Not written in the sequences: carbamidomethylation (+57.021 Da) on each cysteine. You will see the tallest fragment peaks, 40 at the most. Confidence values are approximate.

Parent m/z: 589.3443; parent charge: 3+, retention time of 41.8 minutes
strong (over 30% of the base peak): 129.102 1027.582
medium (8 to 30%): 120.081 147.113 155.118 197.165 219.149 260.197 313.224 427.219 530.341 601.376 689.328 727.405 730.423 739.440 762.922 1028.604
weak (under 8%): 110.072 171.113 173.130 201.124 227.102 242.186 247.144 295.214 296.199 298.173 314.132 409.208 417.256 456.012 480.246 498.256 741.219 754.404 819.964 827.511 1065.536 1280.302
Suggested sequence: KIAPESIPSLEALNRK
How sure: 0.99
PTMs: none
Formula: C78H136N22O24
Observed mass: 1765.011 Da
Peak labels:
ion	m/z
y1-H2O	129.102
y9	1027.582
b3	313.224
y13²⁺	727.405
y5	601.376
b7	739.440
y6	730.423
y1	147.113
internal-PESI	427.219
y14²⁺	762.922
y4	530.341
b2	242.186
b3-NH3	296.199
y14-NH3²⁺	754.404
internal-PSLEA	498.256
y3	417.256
internal-SIP	298.173
b3-H2O	295.214
internal-PES	314.132

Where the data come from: The sample material stems from Homo sapiens. Fragmentation = HCD.